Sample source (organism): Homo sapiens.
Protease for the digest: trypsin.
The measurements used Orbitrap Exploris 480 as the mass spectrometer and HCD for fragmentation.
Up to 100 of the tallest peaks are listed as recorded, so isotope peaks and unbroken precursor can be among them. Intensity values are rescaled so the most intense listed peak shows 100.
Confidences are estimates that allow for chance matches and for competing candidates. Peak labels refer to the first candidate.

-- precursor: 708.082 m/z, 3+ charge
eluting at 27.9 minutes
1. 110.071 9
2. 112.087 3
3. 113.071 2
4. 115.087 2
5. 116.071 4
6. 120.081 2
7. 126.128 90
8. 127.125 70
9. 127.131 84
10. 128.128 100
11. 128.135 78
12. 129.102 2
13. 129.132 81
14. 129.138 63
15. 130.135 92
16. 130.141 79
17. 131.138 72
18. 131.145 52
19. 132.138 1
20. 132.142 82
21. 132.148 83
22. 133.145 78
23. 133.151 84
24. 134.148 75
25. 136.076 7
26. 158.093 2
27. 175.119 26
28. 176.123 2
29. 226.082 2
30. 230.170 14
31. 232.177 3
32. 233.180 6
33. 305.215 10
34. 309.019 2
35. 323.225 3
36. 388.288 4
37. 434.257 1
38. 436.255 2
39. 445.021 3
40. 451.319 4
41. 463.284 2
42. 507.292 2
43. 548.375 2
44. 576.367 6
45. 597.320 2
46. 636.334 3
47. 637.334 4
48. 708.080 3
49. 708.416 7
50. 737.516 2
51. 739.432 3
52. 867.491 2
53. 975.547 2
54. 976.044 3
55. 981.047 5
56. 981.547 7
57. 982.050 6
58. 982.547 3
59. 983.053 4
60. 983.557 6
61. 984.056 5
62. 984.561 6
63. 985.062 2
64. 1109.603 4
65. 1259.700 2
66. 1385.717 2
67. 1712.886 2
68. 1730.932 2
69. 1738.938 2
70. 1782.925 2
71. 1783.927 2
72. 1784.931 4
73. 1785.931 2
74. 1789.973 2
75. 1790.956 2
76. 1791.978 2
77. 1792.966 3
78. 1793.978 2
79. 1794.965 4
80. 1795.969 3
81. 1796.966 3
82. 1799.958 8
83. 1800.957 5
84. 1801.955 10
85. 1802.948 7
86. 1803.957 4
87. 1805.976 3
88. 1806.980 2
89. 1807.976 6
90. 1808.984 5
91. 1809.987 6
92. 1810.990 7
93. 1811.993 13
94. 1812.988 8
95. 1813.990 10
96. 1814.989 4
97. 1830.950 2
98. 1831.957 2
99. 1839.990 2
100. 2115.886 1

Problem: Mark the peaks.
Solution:
175.119 → y1 +R
981.547 → y5
1109.603 → y6 +Q
1385.717 → y8 +FE
737.516 → b1 +(tmtpro)-K(tmtpro)
158.093 → y1-NH3
708.080 → prec³⁺
112.087 → immonium R-NH3
120.081 → immonium F
305.215 → intact tag
126.128 → tag reporter
127.125 → tag reporter
127.131 → tag reporter
128.128 → tag reporter
128.135 → tag reporter
129.132 → tag reporter
129.138 → tag reporter
130.135 → tag reporter
130.141 → tag reporter
131.138 → tag reporter
131.145 → tag reporter
132.138 → tag reporter
132.142 → tag reporter
132.148 → tag reporter
133.145 → tag reporter
133.151 → tag reporter
134.148 → tag reporter
176.123 → y1+i
982.547 → y5+i

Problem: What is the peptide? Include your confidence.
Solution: (tmtpro)-K(tmtpro)FEQMK(tmtpro)QDR (secure)

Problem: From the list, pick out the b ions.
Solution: b1.

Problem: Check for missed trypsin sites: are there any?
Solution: 2, C-terminal to K1 and K6.